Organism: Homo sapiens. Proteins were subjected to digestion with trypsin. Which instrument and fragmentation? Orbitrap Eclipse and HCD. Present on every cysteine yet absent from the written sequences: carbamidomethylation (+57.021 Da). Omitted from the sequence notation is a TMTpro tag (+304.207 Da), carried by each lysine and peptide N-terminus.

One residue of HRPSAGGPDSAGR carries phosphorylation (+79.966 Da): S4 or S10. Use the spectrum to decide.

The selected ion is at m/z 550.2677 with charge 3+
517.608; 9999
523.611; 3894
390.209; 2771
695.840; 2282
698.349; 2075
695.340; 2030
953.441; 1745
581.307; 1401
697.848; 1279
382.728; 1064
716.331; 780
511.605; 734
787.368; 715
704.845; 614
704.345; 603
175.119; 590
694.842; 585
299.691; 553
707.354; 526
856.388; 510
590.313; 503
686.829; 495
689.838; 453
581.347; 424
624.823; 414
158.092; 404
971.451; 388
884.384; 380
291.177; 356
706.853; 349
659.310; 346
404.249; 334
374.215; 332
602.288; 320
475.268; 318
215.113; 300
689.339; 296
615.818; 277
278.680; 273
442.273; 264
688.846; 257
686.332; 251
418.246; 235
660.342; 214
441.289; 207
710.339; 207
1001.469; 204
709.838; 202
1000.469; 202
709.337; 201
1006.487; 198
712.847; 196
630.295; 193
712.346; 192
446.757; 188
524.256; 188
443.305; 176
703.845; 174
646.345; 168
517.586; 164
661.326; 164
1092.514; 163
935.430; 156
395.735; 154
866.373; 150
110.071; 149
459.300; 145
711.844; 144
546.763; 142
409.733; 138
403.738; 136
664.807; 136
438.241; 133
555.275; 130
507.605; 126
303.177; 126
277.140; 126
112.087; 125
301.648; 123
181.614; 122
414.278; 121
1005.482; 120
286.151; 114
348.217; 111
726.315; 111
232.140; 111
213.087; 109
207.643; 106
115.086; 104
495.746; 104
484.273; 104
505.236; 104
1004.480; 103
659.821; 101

The observation of y4 at 390.209, y8 at 716.331 and y9 at 787.368 is consistent with S4 and inconsistent with S10. The location is S4: HRPS(ph)AGGPDSAGR.

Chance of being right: 99%
Identified fragments: 110.071 is imm. H, 112.087 is imm. R-NH3, 158.092 is y1-NH3, 175.119 is y1, 213.087 is internal-PD, 215.113 is y2-NH3, 232.140 is y2, 286.151 is y3-NH3, 291.177 is b2-NH3(2+), 299.691 is b2(2+), 301.648 is y6(2+), 303.177 is y3, 348.217 is b3(2+), 382.728 is b4-H3PO4(2+), 390.209 is y4, 414.278 is a1, 418.246 is b5-H3PO4(2+), 442.273 is b1, 446.757 is b6-H3PO4(2+), 475.268 is b7-H3PO4(2+), 495.746 is b6(2+), 505.236 is y5, 517.608 is prec-H3PO4(3+), 524.256 is b7(2+), 555.275 is y12-H3PO4(2+), 581.307 is b9-H3PO4(2+), 581.347 is b2-NH3, 602.288 is y6, 624.823 is b10-H3PO4(2+), 630.295 is b9(2+), 659.310 is y7, 660.342 is b11-H3PO4(2+), 664.807 is b10-H2O(2+), 688.846 is b12-H3PO4(2+), 716.331 is y8, 787.368 is y9, 856.388 is y10-H3PO4, 953.441 is y11-H3PO4